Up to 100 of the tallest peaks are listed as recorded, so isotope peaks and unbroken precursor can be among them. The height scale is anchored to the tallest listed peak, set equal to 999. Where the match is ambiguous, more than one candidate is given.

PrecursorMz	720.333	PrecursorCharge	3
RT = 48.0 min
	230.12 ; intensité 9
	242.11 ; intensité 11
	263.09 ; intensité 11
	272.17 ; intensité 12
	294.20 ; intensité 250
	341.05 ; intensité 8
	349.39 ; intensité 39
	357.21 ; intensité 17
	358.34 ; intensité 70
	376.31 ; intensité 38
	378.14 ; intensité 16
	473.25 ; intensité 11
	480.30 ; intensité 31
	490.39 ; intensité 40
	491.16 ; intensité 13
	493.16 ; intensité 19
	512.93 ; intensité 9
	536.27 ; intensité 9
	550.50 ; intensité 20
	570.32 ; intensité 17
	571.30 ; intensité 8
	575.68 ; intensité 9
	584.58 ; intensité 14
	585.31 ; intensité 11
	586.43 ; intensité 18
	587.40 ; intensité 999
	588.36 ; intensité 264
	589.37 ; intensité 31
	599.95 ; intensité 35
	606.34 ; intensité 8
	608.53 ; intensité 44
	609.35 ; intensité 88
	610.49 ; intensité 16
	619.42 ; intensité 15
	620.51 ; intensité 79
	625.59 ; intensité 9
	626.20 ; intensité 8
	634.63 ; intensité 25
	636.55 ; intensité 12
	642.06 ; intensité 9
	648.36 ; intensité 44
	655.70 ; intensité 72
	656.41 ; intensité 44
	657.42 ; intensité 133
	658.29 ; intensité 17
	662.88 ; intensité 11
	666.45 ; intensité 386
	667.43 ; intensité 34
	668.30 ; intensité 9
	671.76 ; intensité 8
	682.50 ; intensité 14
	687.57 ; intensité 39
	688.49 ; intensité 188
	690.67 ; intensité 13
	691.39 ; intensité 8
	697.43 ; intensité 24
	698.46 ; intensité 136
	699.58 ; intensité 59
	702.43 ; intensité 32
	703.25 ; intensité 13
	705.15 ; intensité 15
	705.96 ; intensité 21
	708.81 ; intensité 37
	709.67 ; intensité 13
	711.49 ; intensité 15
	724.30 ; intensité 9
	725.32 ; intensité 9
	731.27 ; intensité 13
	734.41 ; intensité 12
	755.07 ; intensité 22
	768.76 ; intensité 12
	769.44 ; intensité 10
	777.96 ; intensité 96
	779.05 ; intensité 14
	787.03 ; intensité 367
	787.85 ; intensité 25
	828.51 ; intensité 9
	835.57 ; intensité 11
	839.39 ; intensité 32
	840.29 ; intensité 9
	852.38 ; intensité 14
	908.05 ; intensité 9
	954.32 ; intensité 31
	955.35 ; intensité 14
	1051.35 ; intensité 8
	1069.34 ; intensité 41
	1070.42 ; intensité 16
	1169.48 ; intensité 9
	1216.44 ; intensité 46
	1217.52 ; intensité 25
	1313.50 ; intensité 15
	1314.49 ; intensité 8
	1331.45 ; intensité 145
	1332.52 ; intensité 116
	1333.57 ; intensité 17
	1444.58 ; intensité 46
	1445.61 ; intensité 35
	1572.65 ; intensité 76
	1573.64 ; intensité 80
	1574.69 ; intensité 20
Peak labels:
mz,ion
294.20,y3 2+
376.31,y1
480.30,b2
490.39,y2
587.40,y3
588.36,y3 M+1
599.95,b8-H2O 2+
609.35,b3
610.49,b3 M+1
657.42,b9-H2O 2+
666.45,b9 2+
697.43,y4-H2O
698.46,y4-NH3
699.58,y4-NH3 M+1
777.96,b11-H2O 2+
787.03,b11 2+
839.39,b5
840.29,b5 M+1
954.32,b6
955.35,b6 M+1
1069.34,b7
1070.42,b7 M+1
1216.44,b8
1217.52,b8 M+1
1331.45,b9
1332.52,b9 M+1
1444.58,b10
1445.61,b10 M+1
1572.65,b11
1573.64,b11 M+1
Putative peptide: [TMT6plex]-SYEDDDDM[Oxidation]DLQPNK[TMT6plex], high
Mods: a TMT 6/10/11-plex tag on the N-terminus, oxidation on M8 and a TMT 6/10/11-plex tag on K14
Explained intensity: 71%
Bond coverage: 11 of 13
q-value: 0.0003
Protein: Mini-chromosome maintenance complex-binding protein (MCMBP, Q9BTE3)
Protein positions: 167-180

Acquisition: The sample was prepared from Homo sapiens. Sample details: fraction: 2. Proteins were subjected to digestion with trypsin. Spectra were recorded on Orbitrap Fusion Lumos using CID fragmentation. MS2 resolution: low (0.5 m/z tolerance).